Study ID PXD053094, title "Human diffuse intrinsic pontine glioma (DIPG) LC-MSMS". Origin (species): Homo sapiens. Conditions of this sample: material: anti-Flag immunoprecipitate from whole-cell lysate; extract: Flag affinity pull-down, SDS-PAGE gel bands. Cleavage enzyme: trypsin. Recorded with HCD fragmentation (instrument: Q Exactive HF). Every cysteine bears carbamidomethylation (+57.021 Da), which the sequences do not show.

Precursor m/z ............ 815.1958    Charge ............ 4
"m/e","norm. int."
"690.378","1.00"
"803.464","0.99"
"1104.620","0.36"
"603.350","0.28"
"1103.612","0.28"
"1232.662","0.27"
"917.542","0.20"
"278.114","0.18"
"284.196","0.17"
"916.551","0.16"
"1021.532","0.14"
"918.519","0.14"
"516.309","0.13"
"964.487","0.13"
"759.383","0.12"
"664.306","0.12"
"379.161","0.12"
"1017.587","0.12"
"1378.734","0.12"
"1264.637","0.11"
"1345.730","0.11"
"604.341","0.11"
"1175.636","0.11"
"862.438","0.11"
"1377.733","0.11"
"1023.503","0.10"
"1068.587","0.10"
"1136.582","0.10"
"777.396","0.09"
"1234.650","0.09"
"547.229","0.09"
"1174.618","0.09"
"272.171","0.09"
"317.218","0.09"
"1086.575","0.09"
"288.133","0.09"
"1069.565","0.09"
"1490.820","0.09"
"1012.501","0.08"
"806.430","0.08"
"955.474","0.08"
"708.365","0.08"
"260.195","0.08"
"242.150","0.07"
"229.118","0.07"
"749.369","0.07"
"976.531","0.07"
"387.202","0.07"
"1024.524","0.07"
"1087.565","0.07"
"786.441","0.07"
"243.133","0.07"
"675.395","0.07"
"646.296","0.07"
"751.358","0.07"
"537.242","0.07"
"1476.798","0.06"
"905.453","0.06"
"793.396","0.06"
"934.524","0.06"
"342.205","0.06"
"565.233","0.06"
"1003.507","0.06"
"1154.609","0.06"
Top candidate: YNTWVLQDTVLESHLQLLSTILSSAQGLK
Reliability: high, 99%
Modifications: none; Theoretical neutral mass: 3256.7343 Da; Precursor mass error: +6.1 ppm; Matched intensity: 61%; Bonds covered: 16 of 28; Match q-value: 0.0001; From protein: Nucleolar protein 6 (NOL6, Q9H6R4); Location: 297-325; Organism: Homo sapiens; Precursor neutral mass: 3256.754 Da; Residues whose order the peaks leave open: Y1-N2, D8-Q16, A25-Q26, L28-K29
Marked peaks:
- internal LQ, 242.150
- internal LE, 243.133
- y2, 260.195
- b2, 278.114
- internal TW, 288.133
- y3, 317.218
- internal VLE, 342.205
- b3, 379.161
- internal TWV, 387.202
- y5, 516.309
- a4, 537.242
- b4-H2O, 547.229
- b4, 565.233
- y6, 603.350
- b5-H2O, 646.296
- b5, 664.306
- y7, 690.378
- b6-H2O, 759.383
- b6, 777.396
- y8-NH3, 786.441
- y8, 803.464
- b7, 905.453
- y9, 916.551
- b16-H2O++, 955.474
- b16++, 964.487
- b17-NH3++, 1012.501
- y10, 1017.587
- y11, 1104.620
- y23-NH3++, 1232.662
- y27++, 1490.820